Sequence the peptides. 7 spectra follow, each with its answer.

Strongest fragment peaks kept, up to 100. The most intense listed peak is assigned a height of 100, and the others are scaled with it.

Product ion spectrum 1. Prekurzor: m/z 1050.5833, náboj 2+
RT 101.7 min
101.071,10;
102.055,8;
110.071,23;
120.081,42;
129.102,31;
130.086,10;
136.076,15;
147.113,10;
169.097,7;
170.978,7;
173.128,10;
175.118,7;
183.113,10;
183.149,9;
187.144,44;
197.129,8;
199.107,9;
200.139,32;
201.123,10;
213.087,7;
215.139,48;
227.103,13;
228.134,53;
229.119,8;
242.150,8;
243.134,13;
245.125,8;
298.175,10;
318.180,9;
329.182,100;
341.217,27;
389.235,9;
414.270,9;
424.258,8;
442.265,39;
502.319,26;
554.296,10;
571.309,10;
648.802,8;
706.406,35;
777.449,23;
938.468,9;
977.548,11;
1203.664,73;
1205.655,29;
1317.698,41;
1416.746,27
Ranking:
1. TLNILEVNPESLAGFLLEK | 99%
Error: +0.3 ppm
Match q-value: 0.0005
Protein match: LP02352p (Dmel\CG18596, Q9VD22)
Stretches of unproven order: T1-L2, L5-E6, P9-E10, S11-L12, G14-F15, L17-E18
Peak labels: 102.055 [imm. E] | 120.081 [imm. F] | 129.102 [y1-H2O] | 130.086 [y1-NH3] | 147.113 [y1] | 173.128 [SL-CO internal] | 183.113 [SL-H2O internal] | 187.144 [a2] | 197.129 [b2-H2O] | 199.107 [PE-CO internal] | 200.139 [LN-CO internal] | 201.123 [SL internal] | 215.139 [b2] | 227.103 [PE internal] | 228.134 [LN internal] | 229.119 [EV internal] | 242.150 [LAG internal] | 243.134 [LE internal] | 318.180 [GFL internal] | 329.182 [b3] | 341.217 [LNI internal] | 389.235 [y3] | 414.270 [a4] | 424.258 [b4-H2O] | 442.265 [b4] | 502.319 [y4] | 706.406 [y6] | 777.449 [y7] | 977.548 [y9] | 1203.664 [y11] | 1317.698 [y12] | 1416.746 [y13]

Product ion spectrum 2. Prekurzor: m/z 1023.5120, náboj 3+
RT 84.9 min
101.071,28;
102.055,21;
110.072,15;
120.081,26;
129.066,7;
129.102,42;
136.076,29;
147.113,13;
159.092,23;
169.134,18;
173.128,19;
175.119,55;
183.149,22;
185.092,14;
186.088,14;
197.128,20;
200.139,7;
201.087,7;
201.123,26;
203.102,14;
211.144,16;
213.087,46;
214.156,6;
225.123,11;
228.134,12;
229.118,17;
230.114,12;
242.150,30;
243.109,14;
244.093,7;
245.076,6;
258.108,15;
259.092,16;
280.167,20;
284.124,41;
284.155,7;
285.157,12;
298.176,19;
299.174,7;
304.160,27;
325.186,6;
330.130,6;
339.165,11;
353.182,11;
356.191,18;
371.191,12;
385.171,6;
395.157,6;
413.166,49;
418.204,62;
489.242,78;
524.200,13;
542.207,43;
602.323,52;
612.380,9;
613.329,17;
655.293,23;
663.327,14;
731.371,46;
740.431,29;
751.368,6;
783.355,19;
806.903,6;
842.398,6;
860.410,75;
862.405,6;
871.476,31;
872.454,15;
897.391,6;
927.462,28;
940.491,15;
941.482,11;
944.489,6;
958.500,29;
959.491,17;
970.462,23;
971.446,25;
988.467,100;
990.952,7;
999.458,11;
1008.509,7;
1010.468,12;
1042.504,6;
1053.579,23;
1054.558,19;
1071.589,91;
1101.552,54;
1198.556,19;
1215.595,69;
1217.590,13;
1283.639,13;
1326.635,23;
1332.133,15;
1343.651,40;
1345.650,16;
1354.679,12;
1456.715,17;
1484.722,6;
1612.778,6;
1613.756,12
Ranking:
1. KLEQLGAMSLPDAEELQNLQEELANER | 99%
Error: +0.3 ppm
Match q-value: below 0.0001
Protein match: Kinesin-like protein Klp61F (Klp61F, P46863)
Stretches of unproven order: K1-L5, G6-A7, P11-A13
Peak labels: 101.071 [imm. Q] | 102.055 [imm. E] | 129.066 [GA internal] | 173.128 [SL-CO internal] | 175.119 [y1] | 183.149 [LP-CO internal] | 185.092 [PD-CO internal] | 186.088 [AN internal] | 200.139 [NL-CO internal] | 201.087 [AE internal] | 201.123 [SL internal] | 211.144 [LP internal] | 213.087 [PD internal] | 214.156 [QL-CO internal] | 228.134 [NL internal] | 230.114 [EQ-CO internal] | 242.150 [QL internal] | 243.109 [QN internal] | 244.093 [NE internal] | 258.108 [EQ internal] | 259.092 [EE internal] | 284.124 [PDA internal] | 298.176 [b5-NH3²⁺] | 304.160 [y2] | 330.130 [AEE internal] | 353.182 [LEQ-H2O internal] | 356.191 [LQN internal] | 371.191 [LEQ internal] | 413.166 [PDAE internal] | 418.204 [y3] | 489.242 [y4] | 542.207 [PDAEE internal] | 602.323 [y5] | 612.380 [b5] | 655.293 [PDAEEL internal] | 663.327 [y11-H2O²⁺] | 731.371 [y6] | 740.431 [b7] | 806.903 [b15²⁺] | 842.398 [y7-H2O] | 860.410 [y7] | 871.476 [b8] | 927.462 [b17²⁺] | 940.491 [b9-H2O] | 941.482 [b9-NH3] | 958.500 [b9] | 970.462 [y8-H2O] | 971.446 [y8-NH3] | 988.467 [y8] | 990.952 [y17-NH3²⁺] | 999.458 [y17²⁺] | 1053.579 [b10-H2O] | 1054.558 [b10-NH3] | 1071.589 [b10] | 1101.552 [y9] | 1198.556 [y10-NH3] | 1215.595 [y10] | 1326.635 [y11-NH3] | 1343.651 [y11] | 1354.679 [b13] | 1456.715 [y12] | 1612.778 [b15]

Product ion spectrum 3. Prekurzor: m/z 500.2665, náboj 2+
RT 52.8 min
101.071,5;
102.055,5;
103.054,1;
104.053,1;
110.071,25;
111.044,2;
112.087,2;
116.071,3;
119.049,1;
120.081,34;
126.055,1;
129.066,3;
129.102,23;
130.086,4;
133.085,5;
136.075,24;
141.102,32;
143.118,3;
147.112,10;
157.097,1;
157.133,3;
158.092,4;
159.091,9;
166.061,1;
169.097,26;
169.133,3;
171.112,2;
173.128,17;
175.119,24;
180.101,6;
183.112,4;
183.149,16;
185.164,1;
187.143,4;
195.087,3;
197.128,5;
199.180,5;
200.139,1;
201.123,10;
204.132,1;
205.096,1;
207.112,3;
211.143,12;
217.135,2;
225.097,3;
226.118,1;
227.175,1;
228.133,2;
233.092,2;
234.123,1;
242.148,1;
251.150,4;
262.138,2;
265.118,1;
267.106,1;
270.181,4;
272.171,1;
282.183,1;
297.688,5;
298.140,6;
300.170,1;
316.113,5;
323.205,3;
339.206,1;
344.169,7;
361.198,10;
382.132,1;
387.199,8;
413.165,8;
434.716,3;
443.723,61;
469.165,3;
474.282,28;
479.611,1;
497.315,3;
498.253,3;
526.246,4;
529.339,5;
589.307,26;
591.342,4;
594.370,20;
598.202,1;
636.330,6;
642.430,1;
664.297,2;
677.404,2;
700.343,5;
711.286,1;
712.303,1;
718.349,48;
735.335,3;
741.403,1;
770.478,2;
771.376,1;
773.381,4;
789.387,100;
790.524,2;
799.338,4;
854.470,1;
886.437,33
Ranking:
1. LPAEDIWR | 99%
Error: -0.1 ppm
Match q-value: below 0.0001
Protein match: Small ribosomal subunit protein uS5m (mRpS5, Q8SYP9)
Stretches of unproven order: none
Peak labels: 102.055 [imm. E] | 112.087 [imm. R-NH3] | 141.102 [PA-CO internal] | 158.092 [y1-NH3] | 159.091 [imm. W] | 169.097 [PA internal] | 175.119 [y1] | 183.149 [a2] | 211.143 [b2] | 282.183 [b3] | 298.140 [PAE internal] | 300.170 [IW internal] | 316.113 [AED internal] | 344.169 [y2-NH3] | 361.198 [y2] | 413.165 [PAED internal] | 434.716 [y7-H2O²⁺] | 443.723 [y7²⁺] | 474.282 [y3] | 498.253 [a5] | 526.246 [b5] | 589.307 [y4] | 700.343 [y5-H2O] | 718.349 [y5] | 771.376 [y6-H2O] | 789.387 [y6] | 886.437 [y7]

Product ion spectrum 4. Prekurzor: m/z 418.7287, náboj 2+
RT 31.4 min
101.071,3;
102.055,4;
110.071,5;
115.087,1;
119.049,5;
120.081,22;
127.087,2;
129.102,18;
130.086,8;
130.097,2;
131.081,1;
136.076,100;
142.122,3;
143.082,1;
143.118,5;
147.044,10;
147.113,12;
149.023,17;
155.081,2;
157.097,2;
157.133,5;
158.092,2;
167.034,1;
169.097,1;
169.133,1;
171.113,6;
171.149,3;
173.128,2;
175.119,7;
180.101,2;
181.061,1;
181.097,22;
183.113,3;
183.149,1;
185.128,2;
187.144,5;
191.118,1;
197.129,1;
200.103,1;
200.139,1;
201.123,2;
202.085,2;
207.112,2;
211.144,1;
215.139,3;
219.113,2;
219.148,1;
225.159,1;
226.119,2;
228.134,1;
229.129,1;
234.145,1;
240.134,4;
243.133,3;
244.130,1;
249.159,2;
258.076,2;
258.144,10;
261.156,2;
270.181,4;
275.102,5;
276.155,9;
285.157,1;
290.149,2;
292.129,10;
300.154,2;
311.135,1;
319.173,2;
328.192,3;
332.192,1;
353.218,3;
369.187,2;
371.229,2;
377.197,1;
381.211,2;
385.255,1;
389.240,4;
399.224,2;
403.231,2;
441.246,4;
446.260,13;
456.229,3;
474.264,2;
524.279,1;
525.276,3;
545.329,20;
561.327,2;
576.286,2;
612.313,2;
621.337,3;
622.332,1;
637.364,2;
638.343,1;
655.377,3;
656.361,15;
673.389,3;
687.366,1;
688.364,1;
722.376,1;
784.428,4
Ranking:
1. YQVGLEK | 99%
Error: -1.3 ppm
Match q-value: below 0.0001
Protein match: Dynein heavy chain, cytoplasmic (Dhc64C, P37276)
Stretches of unproven order: none
Peak labels: 101.071 [imm. Q] | 102.055 [imm. E] | 129.102 [y1-H2O] | 130.086 [y1-NH3] | 136.076 [imm. Y] | 143.118 [GL-CO internal] | 147.113 [y1] | 157.097 [VG internal] | 171.113 [GL internal] | 200.139 [QV-CO internal] | 215.139 [LE-CO internal] | 228.134 [QV internal] | 243.133 [LE internal] | 258.144 [y2-H2O] | 270.181 [VGL internal] | 275.102 [b2-NH3] | 276.155 [y2] | 285.157 [QVG internal] | 292.129 [b2] | 300.154 [GLE internal] | 328.192 [y6-H2O²⁺] | 371.229 [y3-H2O] | 389.240 [y3] | 399.224 [VGLE internal] | 446.260 [y4] | 545.329 [y5] | 655.377 [y6-H2O] | 656.361 [y6-NH3] | 673.389 [y6]

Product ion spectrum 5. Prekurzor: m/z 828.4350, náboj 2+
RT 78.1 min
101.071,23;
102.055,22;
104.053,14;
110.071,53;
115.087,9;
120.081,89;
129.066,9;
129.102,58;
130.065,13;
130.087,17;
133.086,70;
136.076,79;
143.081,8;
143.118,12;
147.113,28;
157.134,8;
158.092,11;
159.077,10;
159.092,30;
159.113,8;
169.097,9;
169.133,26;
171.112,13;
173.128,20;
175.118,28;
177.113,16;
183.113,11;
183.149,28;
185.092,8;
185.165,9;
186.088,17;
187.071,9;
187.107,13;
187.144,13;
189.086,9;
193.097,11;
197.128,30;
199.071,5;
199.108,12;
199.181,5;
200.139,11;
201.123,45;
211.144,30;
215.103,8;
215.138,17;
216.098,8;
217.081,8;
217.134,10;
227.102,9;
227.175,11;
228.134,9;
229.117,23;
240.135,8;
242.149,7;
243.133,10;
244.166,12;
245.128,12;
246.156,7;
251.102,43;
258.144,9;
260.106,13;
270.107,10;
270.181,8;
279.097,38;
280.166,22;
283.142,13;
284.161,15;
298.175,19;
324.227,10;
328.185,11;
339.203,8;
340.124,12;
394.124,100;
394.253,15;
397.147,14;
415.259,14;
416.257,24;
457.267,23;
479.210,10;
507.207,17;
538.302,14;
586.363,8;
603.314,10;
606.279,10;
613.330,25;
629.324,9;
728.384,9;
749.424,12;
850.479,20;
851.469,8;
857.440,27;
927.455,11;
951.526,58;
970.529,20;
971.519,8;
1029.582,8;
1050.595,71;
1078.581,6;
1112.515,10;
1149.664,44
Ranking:
1. DYDIVVTTYQIVAR | 99%
Error: -0.7 ppm
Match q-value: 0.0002
Stretches of unproven order: D1-Y2, Q10-V12
Peak labels: 101.071 [imm. Q] | 136.076 [imm. Y] | 158.092 [y1-NH3] | 175.118 [y1] | 246.156 [y2] | 251.102 [a2] | 279.097 [b2] | 328.185 [DIV internal] | 394.124 [b3] | 479.210 [a4] | 507.207 [b4] | 586.363 [y5] | 606.279 [b5] | 749.424 [y6] | 850.479 [y7] | 951.526 [y8] | 1050.595 [y9] | 1149.664 [y10]

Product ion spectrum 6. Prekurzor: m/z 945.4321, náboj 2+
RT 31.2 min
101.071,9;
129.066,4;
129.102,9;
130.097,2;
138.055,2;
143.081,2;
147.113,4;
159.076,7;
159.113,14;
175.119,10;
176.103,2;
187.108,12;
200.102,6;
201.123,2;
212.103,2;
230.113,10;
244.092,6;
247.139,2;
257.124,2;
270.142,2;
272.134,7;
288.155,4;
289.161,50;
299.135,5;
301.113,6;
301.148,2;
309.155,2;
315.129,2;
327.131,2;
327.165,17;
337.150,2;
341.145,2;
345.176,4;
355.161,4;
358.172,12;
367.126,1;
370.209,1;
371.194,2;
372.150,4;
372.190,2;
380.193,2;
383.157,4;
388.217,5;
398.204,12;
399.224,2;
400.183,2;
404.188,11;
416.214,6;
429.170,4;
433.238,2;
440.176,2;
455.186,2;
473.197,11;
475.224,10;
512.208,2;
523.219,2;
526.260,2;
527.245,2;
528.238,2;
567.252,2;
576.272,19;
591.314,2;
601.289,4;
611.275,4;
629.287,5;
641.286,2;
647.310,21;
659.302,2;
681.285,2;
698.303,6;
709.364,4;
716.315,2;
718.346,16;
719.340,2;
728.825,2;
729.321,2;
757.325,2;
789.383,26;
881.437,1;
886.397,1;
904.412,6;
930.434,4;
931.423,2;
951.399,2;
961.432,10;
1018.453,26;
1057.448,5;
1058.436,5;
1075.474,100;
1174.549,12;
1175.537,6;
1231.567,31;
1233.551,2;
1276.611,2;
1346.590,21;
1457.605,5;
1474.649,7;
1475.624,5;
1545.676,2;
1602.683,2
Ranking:
1. SVTGAQDGVGGGDAAATADNR | 99%
Error: -0.8 ppm
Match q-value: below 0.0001
Protein match: THO complex subunit 2 (tho2, E2QCS8)
Stretches of unproven order: S1-V2
Peak labels: 101.071 [imm. Q] | 129.066 [GA internal] | 143.081 [AA internal] | 159.076 [TG internal] | 159.113 [a2] | 175.119 [y1] | 187.108 [b2] | 200.102 [AQ internal] | 201.123 [VT internal] | 212.103 [TGA-H2O internal] | 230.113 [TGA internal] | 244.092 [QD internal] | 257.124 [GAQ internal] | 270.142 [b3-H2O] | 272.134 [y2-NH3] | 288.155 [b3] | 289.161 [y2] | 301.113 [QDG internal] | 315.129 [AQD internal] | 327.165 [b4-H2O] | 345.176 [b4] | 358.172 [TGAQ internal] | 372.150 [GAQD internal] | 388.217 [a5] | 398.204 [b5-H2O] | 400.183 [QDGV internal] | 404.188 [y3] | 416.214 [b5] | 475.224 [y4] | 526.260 [b6-H2O] | 527.245 [b6-NH3] | 576.272 [y5] | 641.286 [b7-H2O] | 647.310 [y6] | 659.302 [b7] | 698.303 [b8-H2O] | 716.315 [b8] | 718.346 [y7] | 728.825 [y16-H2O²⁺] | 729.321 [y16-NH3²⁺] | 789.383 [y8] | 886.397 [y9-H2O] | 904.412 [y9] | 961.432 [y10] | 1018.453 [y11] | 1075.474 [y12] | 1174.549 [y13] | 1231.567 [y14] | 1346.590 [y15] | 1474.649 [y16] | 1545.676 [y17]

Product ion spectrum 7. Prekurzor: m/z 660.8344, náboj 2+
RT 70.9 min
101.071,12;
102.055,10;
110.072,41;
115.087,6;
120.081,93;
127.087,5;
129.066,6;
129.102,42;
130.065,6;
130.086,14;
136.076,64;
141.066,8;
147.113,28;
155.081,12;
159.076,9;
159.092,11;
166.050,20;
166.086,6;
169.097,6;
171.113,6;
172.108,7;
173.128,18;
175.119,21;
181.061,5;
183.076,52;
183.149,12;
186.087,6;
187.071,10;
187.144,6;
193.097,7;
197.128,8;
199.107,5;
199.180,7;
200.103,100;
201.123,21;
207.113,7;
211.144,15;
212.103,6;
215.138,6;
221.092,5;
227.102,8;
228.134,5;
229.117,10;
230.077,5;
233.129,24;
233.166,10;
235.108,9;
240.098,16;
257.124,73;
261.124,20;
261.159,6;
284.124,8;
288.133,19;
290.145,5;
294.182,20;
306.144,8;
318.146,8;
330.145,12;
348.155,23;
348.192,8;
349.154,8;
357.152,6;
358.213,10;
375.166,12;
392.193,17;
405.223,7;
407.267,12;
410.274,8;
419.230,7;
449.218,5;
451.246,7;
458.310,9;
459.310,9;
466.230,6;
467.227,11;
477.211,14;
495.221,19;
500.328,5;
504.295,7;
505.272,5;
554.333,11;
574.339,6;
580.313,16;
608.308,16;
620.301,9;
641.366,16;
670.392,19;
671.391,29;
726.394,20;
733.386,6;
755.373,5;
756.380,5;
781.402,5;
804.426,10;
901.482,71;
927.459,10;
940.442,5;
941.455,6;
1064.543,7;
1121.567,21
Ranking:
1. AQGYPYSFLFK | 99%
Error: -0.6 ppm
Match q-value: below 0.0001
Protein match: GH11935p (Ostgamma, Q8SY53)
Stretches of unproven order: A1-Q2
Peak labels: 101.071 [imm. Q] | 120.081 [imm. F] | 129.102 [y1-H2O] | 130.086 [y1-NH3] | 136.076 [imm. Y] | 147.113 [y1] | 172.108 [a2] | 183.076 [b2-NH3] | 186.087 [QG internal] | 193.097 [GY-CO internal] | 200.103 [b2] | 207.113 [SF-CO internal] | 221.092 [GY internal] | 233.129 [YP-CO internal] | 233.166 [FL-CO internal] | 235.108 [SF internal] | 240.098 [b3-NH3] | 257.124 [b3] | 261.124 [YP internal] | 261.159 [FL internal] | 294.182 [y2] | 318.146 [GYP internal] | 330.145 [PYS-H2O internal] | 348.155 [PYS internal] | 348.192 [SFL internal] | 349.154 [QGY internal] | 407.267 [y3] | 451.246 [y7²⁺] | 495.221 [PYSF internal] | 554.333 [y4] | 608.308 [PYSFL internal] | 641.366 [y5] | 755.373 [PYSFLF internal] | 804.426 [y6] | 901.482 [y7] | 1064.543 [y8] | 1121.567 [y9]

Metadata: This one is from Drosophila melanogaster. Cleavage enzyme: trypsin. The spectra come from Q Exactive, and fragmentation was by HCD.